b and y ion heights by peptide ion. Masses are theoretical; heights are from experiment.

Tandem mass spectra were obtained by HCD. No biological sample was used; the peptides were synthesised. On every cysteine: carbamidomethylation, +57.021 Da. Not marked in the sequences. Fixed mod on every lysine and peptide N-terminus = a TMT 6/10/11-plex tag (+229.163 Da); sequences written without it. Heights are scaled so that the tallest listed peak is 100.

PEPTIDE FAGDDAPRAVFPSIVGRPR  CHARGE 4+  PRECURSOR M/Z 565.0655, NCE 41
175.1190 / 23.0 y1
214.6400 / 2.0 y3^2
243.1508 / 5.0 y4^2
272.1717 / 26.0 y2
292.6850 / 17.0 y5^2
377.2386 / 26.0 b1
392.7430 / 3.0 y7^2
428.2728 / 15.0 y3
441.2694 / 41.0 y8^2
448.2757 / 18.0 b2
484.6246 / 7.0 y13^3
485.2943 / 35.0 y4
505.2972 / 10.0 b3
508.3037 / 72.0 y14^3
514.8036 / 18.0 y9^2
530.2747 / 17.0 b8^2
546.6460 / 22.0 y15^3
564.3378 / 7.0 y10^2
565.7932 / 20.0 b9^2
584.3627 / 40.0 y5
599.8564 / 16.0 y11^2
603.9955 / 2.0 y17^3
615.3275 / 49.0 b10^2
620.3242 / 60.0 b4
627.6745 / 6.0 y18^3
688.8616 / 58.0 b11^2
697.4468 / 9.0 y6
726.4333 / 5.0 y13^2
735.3511 / 100.0 b5
761.9519 / 9.0 y14^2
780.9041 / 28.0 b13^2
784.4788 / 14.0 y7
806.3882 / 17.0 b6
819.4653 / 4.0 y15^2
837.4460 / 2.0 b14^2
881.5316 / 14.0 y8
905.4896 / 4.0 y17^2
941.0081 / 8.0 y18^2
1028.6000 / 3.0 y9

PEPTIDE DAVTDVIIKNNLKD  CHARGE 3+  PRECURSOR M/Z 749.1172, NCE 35
134.0448 / 1.0 y1
345.1971 / 53.0 b1
416.2343 / 45.0 b2
491.3027 / 24.0 y2
515.3027 / 40.0 b3
595.3689 / 24.0 y6^2
604.3867 / 14.0 y3
616.3503 / 11.0 b4
651.9109 / 29.0 y7^2
707.4395 / 31.0 b9^2
708.4529 / 17.0 y8^2
718.4297 / 16.0 y4
731.3773 / 100.0 b5
757.9872 / 56.0 y9^2
764.4610 / 13.0 b10^2
815.5006 / 10.0 y10^2
821.4824 / 21.0 b11^2
830.4457 / 39.0 b6
832.4726 / 35.0 y5
866.0245 / 24.0 y11^2
878.0245 / 11.0 b12^2
915.5587 / 14.0 y12^2
943.5298 / 29.0 b7
951.0772 / 17.0 y13^2
1056.6139 / 12.0 b8
1189.7305 / 15.0 y6
1302.8146 / 8.0 y7
1415.8987 / 4.0 y8

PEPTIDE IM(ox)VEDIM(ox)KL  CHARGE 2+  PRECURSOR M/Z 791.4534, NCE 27
343.2543 / 95.0 b1
489.3598 / 18.0 y2
490.2897 / 26.0 b2
589.3581 / 28.0 b3
636.3952 / 16.0 y3
718.4007 / 38.0 b4
725.9061 / 77.0 b8^2
749.4792 / 98.0 y4
833.4276 / 100.0 b5
864.5062 / 24.0 y5
946.5117 / 12.0 b6
993.5488 / 22.0 y6
1092.6172 / 12.0 y7
1093.5471 / 9.0 b7
1239.6526 / 26.0 y8

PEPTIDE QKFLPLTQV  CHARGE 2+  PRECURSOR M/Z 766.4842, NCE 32
118.0863 / 2.0 y1
246.1448 / 10.0 y2
347.1925 / 15.0 y3
358.2288 / 6.0 b1
488.3232 / 100.0 b4^2
536.8496 / 15.0 b5^2
557.3293 / 30.0 y5
593.3916 / 76.0 b6^2
643.9155 / 69.0 b7^2
670.4134 / 2.0 y6
707.9448 / 60.0 b8^2
715.4867 / 9.0 b2
862.5551 / 23.0 b3
975.6392 / 57.0 b4
1174.7397 / 3.0 y8
1185.7760 / 15.0 b6
1286.8236 / 9.0 b7

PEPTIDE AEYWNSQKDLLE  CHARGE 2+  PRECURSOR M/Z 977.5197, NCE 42
148.0604 / 2.0 y1
301.2073 / 44.0 b1
430.2499 / 100.0 b2
593.3132 / 63.0 b3
733.3956 / 7.0 b8^2
779.3926 / 28.0 b4
790.9091 / 55.0 b9^2
846.5134 / 14.0 y5
847.4511 / 5.0 b10^2
893.4355 / 35.0 b5
974.5720 / 5.0 y6
980.4675 / 14.0 b6
1061.6040 / 10.0 y7
1108.5261 / 13.0 b7
1175.6470 / 9.0 y8
1361.7262 / 4.0 y9
1524.7896 / 3.0 y10

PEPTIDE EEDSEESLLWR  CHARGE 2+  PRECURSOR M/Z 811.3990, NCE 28
175.1190 / 50.0 y1
359.2128 / 25.0 b1
361.1983 / 11.0 y2
474.2823 / 5.0 y3
488.2554 / 22.0 b2
587.3664 / 6.0 y4
603.2823 / 100.0 b3
674.3984 / 39.0 y5
690.3144 / 6.0 b4
803.4410 / 24.0 y6
819.3569 / 25.0 b5
932.4836 / 3.0 y7
948.3995 / 24.0 b6
1019.5156 / 66.0 y8
1035.4316 / 16.0 b7
1134.5426 / 14.0 y9
1148.5156 / 20.0 b8
1261.5997 / 34.0 b9
1263.5852 / 15.0 y10
1447.6791 / 9.0 b10

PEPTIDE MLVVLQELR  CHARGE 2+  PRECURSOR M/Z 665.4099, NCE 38
175.1190 / 62.0 y1
288.2030 / 100.0 y2
361.2107 / 58.0 b1
417.2456 / 4.0 y3
474.2948 / 45.0 b2
573.3632 / 56.0 b3
658.3882 / 12.0 y5
672.4316 / 70.0 b4
757.4567 / 17.0 y6
785.5156 / 28.0 b5
856.5251 / 20.0 y7
913.5742 / 13.0 b6
969.6091 / 25.0 y8
1042.6168 / 20.0 b7
1155.7009 / 4.0 b8

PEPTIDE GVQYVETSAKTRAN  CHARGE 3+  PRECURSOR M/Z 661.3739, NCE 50
133.0608 / 4.0 y1
204.0979 / 2.0 y2
287.1917 / 51.0 b1
360.1990 / 5.0 y3
386.2601 / 64.0 b2
461.2467 / 3.0 y4
514.3187 / 100.0 b3
677.3820 / 35.0 b4
776.4504 / 7.0 b5
818.5046 / 1.0 y5
905.4930 / 6.0 b6
976.5737 / 1.0 y7
1006.5406 / 2.0 b7
1077.6213 / 2.0 y8
1093.5728 / 1.0 b8
1206.6639 / 2.0 y9

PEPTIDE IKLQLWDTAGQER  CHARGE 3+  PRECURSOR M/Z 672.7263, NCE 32
175.1190 / 34.0 y1
304.1616 / 2.0 y2
343.2543 / 12.0 b1
350.7597 / 19.0 b2^2
407.3018 / 23.0 b3^2
432.2201 / 2.0 y3
471.3311 / 98.0 b4^2
489.2416 / 10.0 y4
527.8730 / 67.0 b5^2
560.2787 / 11.0 y5
620.9127 / 20.0 b6^2
661.3264 / 78.0 y6
678.4262 / 100.0 b7^2
700.5121 / 3.0 b2
728.9500 / 24.0 b8^2
764.4686 / 18.0 b9^2
776.3533 / 35.0 y7
792.9793 / 16.0 b10^2
813.5963 / 3.0 b3
837.4623 / 24.0 y12^2
857.0086 / 13.0 b11^2
921.5299 / 24.0 b12^2
941.6548 / 7.0 b4
962.4326 / 41.0 y8
1054.7389 / 5.0 b5
1075.5167 / 25.0 y9
1203.5753 / 8.0 y10
1316.6593 / 7.0 y11
1355.8451 / 1.0 b7

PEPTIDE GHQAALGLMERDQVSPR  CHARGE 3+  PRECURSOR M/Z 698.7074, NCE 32
175.1190 / 63.9 y1
272.1717 / 25.0 y2
276.6582 / 75.0 b3^2
287.1917 / 30.6 b1
312.1768 / 100.0 b4^2
347.6953 / 72.2 b5^2
359.2037 / 22.2 y3
404.2374 / 8.3 b6^2
424.2506 / 50.0 b2
432.7481 / 36.1 b7^2
458.2722 / 8.3 y4
552.3091 / 27.8 b3
559.2746 / 5.6 y9^2
586.3307 / 63.9 y5
623.3463 / 22.2 b4
694.3834 / 19.4 b5
701.3577 / 25.0 y6
736.3879 / 8.3 y13^2
754.8957 / 19.4 b12^2
771.9065 / 8.3 y14^2
807.4675 / 11.1 b6
818.9250 / 16.7 b13^2
864.4889 / 19.4 b7
868.4592 / 5.6 b14^2
904.4652 / 8.3 y16^2
960.5016 / 13.9 b16^2
977.5730 / 8.3 b8